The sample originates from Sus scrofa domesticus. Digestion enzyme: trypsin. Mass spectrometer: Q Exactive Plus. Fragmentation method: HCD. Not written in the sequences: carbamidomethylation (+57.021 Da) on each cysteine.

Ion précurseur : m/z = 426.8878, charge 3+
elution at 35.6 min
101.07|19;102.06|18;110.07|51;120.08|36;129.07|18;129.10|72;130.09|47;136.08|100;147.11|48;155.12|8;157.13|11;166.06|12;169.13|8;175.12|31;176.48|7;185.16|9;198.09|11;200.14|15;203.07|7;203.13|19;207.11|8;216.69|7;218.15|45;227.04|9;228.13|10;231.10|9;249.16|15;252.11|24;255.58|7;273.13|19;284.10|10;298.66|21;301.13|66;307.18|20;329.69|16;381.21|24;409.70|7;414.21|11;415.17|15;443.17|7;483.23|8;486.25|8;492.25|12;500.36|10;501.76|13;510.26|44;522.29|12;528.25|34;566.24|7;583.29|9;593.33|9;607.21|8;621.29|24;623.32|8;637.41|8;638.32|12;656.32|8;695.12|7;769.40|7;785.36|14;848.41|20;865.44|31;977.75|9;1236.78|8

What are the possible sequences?
LYHNLQEYAK (very high)

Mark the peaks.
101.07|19 imm Q;102.06|18 imm E;110.07|51 imm H;120.08|36 n/a;129.07|18 n/a;129.10|72 y1-H2O;130.09|47 y1-NH3;136.08|100 imm Y;147.11|48 y1;155.12|8 n/a;157.13|11 n/a;166.06|12 n/a;169.13|8 n/a;175.12|31 n/a;176.48|7 n/a;185.16|9 n/a;198.09|11 n/a;200.14|15 y2-H2O;203.07|7 n/a;203.13|19 n/a;207.11|8 n/a;216.69|7 n/a;218.15|45 y2;227.04|9 n/a;228.13|10 internal NL;231.10|9 n/a;249.16|15 a2;252.11|24 internal HN;255.58|7 n/a;273.13|19 internal YH-CO;284.10|10 n/a;298.66|21 n/a;301.13|66 internal YH;307.18|20 n/a;329.69|16 n/a;381.21|24 y3;409.70|7 n/a;414.21|11 b3;415.17|15 internal YHN;443.17|7 n/a;483.23|8 n/a;486.25|8 n/a;492.25|12 y4-H2O;500.36|10 n/a;501.76|13 y8^2;510.26|44 y4;522.29|12 n/a;528.25|34 b4;566.24|7 n/a;583.29|9 y9^2;593.33|9 n/a;607.21|8 n/a;621.29|24 y5-NH3;623.32|8 n/a;637.41|8 n/a;638.32|12 y5;656.32|8 n/a;695.12|7 n/a;769.40|7 b6;785.36|14 n/a;848.41|20 y7-NH3;865.44|31 y7;977.75|9 n/a;1236.78|8 n/a

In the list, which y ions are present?
y1, y2, y3, y4, y5, y7, y8 and y9.

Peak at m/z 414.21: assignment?
The peak at m/z 414.21 comes from b3, that is, the first 3 residues (LYH), charge 1+.